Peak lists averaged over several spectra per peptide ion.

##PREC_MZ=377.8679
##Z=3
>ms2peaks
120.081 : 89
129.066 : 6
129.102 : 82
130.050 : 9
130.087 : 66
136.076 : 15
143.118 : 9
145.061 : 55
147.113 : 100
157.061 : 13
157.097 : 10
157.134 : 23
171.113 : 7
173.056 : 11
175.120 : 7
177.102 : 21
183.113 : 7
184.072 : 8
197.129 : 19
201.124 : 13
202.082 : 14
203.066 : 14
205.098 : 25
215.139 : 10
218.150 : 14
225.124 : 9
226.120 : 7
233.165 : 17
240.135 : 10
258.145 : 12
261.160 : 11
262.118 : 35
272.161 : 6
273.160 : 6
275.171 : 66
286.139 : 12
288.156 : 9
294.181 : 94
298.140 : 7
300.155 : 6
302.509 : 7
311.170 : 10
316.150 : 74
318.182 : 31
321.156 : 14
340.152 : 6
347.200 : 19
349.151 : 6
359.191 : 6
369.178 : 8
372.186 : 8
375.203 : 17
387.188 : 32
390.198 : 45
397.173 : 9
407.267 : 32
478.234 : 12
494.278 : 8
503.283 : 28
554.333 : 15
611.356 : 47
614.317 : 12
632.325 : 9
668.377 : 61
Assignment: SDLALELDGAK (almost certain, 99%)
Modified residues: none; Monoisotopic mass: 1130.5819 Da; Bonds covered: 9 of 10; Species: Escherichia coli; Residues whose order the peaks leave open: S1-D2
Explained peaks: 129.102 is y1-H2O+, 130.087 is y1-NH3+, 147.113 is y1+, 201.124 is y2-NH3+, 203.066 is b2+, 218.150 is y2+, 258.145 is y3-NH3+, 275.171 is y3+, 286.139 is LDG internal, 288.156 is a3+, 298.140 is b3-H2O+, 300.155 is DLA internal, 316.150 is b3+, 359.191 is a4+, 369.178 is b4-H2O+, 372.186 is y4-H2O+, 387.188 is b4+, 390.198 is y4+, 503.283 is y5+, 614.317 is y6-H2O+, 632.325 is y6+

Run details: Organism: Escherichia coli. Frag. method: HCD.